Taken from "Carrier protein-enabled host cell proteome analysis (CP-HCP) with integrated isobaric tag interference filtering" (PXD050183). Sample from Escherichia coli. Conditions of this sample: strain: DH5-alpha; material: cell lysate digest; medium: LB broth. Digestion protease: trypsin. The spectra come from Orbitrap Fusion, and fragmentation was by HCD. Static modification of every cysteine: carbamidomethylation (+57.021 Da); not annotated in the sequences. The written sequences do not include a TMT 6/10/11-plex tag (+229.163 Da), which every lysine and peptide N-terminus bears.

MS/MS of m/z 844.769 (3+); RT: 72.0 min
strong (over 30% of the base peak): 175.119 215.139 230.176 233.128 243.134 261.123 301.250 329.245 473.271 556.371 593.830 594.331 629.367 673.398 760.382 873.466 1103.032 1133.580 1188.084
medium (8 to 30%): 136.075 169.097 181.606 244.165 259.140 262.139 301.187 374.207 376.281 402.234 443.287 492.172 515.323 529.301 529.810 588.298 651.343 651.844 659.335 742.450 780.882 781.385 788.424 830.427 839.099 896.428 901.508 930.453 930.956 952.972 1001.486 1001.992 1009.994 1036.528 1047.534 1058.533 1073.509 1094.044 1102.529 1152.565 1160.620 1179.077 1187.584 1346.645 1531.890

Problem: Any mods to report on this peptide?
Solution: The answer is no.

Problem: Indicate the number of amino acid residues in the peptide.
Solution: 21 amino acid residues.

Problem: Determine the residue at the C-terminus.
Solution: Arginine [R].

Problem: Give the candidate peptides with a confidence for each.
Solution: {"VWNITEGSDDERIDAAIAATR": 0.99}

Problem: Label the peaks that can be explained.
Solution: y11++ iso1 (594.331), y11++ (593.830), y7 (673.398), y1 (175.119), b3 (629.367), b14++ iso1 (930.956), b16++ iso1 (1001.992), y12++ iso1 (651.844), y15++ iso1 (781.385), y8 (788.424), b4 (742.450), y20++ (1102.529), b16++ (1001.486), b10 (1346.645), y12++ (651.343), b14++ (930.453), b2 (515.323), y9 (901.508), y15++ (780.882), precursor-NH3+++ (839.099), y2-NH3 (259.140)